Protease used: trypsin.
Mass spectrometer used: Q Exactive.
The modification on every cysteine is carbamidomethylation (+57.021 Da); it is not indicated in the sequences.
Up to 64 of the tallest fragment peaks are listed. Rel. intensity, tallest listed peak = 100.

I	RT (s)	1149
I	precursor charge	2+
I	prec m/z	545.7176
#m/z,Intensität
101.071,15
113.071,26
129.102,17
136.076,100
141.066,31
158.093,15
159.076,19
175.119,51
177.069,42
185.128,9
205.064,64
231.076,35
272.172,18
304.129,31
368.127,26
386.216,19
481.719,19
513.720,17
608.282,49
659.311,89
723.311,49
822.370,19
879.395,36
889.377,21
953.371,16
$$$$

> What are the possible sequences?
M[Oxidation]GYDSAM[Oxidation]QR
Confidence in the match: 95%

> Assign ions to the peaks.
175.119 [y1], 608.282 [y5], 723.311 [y6], 205.064 [b2], 368.127 [b3], 158.093 [y1-NH3], 386.216 [y3-CH4SO], 659.311 [y6-CH4SO], 822.370 [y7-CH4SO], 879.395 [y8-CH4SO], 141.066 [b2-CH4SO], 304.129 [b3-CH4SO], 177.069 [a2], 513.720 [prec-CH4SO^2], 159.076 [int. SA], 101.071 [imm Q], 136.076 [imm Y]